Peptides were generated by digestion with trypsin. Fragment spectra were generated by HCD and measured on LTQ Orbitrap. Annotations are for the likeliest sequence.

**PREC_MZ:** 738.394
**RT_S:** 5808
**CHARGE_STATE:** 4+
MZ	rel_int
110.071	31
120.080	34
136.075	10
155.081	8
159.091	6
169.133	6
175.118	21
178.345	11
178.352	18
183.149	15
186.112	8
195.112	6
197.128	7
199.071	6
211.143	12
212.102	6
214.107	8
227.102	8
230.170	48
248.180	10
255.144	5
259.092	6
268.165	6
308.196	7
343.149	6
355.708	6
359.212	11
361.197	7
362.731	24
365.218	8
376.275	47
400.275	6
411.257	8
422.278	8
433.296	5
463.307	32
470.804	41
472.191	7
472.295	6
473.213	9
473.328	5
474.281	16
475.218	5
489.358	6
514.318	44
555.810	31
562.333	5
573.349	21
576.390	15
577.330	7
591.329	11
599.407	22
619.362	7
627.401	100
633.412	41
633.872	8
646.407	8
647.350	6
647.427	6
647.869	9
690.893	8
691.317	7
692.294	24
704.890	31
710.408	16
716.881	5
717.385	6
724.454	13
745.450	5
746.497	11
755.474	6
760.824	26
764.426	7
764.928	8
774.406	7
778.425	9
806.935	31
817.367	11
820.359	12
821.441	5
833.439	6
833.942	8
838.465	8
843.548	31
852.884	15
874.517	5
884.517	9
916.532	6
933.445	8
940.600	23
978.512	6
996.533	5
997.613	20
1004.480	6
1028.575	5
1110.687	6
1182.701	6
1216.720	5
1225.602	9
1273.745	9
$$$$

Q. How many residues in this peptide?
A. 24 residues in total.

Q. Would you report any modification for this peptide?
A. Yes, specifically a TMT 6/10/11-plex tag on the N-terminus and carbamidomethylation on H7.

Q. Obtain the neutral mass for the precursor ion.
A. It is 2949.547 Da, since (m/z − 1.00728) × 4 gives that value.

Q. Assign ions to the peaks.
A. 175.118 (y1) | 361.197 (y2) | 474.281 (y3) | 573.349 (y4) | 710.408 (y5) | 355.708 (y5(2+)) | 838.465 (y6) | 996.533 (y8) | 1225.602 (y11) | 359.212 (b1) | 472.295 (b2) | 619.362 (b3) | 916.532 (b6) | 555.810 (b7(2+)) | 591.329 (b8(2+)) | 647.869 (b9(2+)) | 704.890 (b10(2+)) | 778.425 (b11(2+)) | 806.935 (b12(2+)) | 821.441 (y6-NH3) | 110.071 (immonium H) | 120.080 (immonium F) | 159.091 (immonium W) | 230.170 (whole tag)

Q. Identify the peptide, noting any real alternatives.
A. [+229.1629]-ELFSPLH[+57.0215]ALNFGIGGDGTQHVLWR
Assignment confidence: good
Also possible: n/a

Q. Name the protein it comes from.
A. Platelet-activating factor acetylhydrolase IB subunit alpha1 (PAFAH1B3, Q15102, Homo sapiens), residues 60 to 83.

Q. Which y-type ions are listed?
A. y1, y2, y3, y4, y5, y6, y8 and y11.

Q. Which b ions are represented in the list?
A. b1, b2, b3, b6, b7, b8, b9, b10, b11 and b12.

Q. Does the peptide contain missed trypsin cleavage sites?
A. No, none.